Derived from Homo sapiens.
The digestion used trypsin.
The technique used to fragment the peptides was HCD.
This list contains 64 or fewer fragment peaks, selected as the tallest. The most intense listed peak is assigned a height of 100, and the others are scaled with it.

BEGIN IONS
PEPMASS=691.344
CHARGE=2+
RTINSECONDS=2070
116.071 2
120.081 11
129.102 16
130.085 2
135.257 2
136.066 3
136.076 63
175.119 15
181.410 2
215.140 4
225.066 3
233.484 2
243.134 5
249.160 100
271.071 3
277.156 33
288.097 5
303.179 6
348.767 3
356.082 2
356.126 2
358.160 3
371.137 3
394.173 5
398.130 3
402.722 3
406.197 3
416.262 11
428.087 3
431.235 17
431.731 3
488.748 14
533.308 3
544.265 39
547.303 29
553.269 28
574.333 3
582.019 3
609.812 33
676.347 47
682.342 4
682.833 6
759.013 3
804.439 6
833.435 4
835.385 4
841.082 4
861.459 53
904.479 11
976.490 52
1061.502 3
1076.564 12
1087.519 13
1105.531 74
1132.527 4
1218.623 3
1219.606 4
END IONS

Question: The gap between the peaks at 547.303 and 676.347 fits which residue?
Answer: The interval measures 129.044 and matches glutamate (E), residue mass 129.043.

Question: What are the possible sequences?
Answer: YLEN(deam)GKEMLQR
Estimated confidence: confident
Competing matches: none in contention

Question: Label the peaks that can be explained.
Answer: 136.076 imm. Y; 175.119 y1; 215.140 LE-CO internal; 243.134 LE internal; 249.160 a2; 277.156 b2; 303.179 y2; 358.160 LEN(deam) internal; 402.722 y6 2+; 406.197 b3; 416.262 y3; 431.235 y7 2+; 488.748 y8 2+; 544.265 y9-H2O 2+; 547.303 y4; 553.269 y9 2+; 609.812 y10 2+; 676.347 y5; 682.342 p-H2O 2+; 682.833 p-NH3 2+; 804.439 y6; 835.385 b7; 861.459 y7; 976.490 y8; 1061.502 b9-H2O; 1087.519 y9-H2O; 1105.531 y9; 1218.623 y10

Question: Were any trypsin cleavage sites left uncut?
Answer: Cleavage did not occur after K6; the total is 1.

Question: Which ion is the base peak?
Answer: m/z: 249.160 | Ion: a2 | Description: the first 2 residues (YL), charge 1+, minus CO

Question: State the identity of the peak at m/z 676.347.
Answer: That peak, m/z 676.347, is y5: the last 5 residues (EMLQR), charge 1+.

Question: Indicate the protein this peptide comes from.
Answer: HLA class I histocompatibility antigen, alpha chain G (HLA-G, P17693), residues 195 to 205.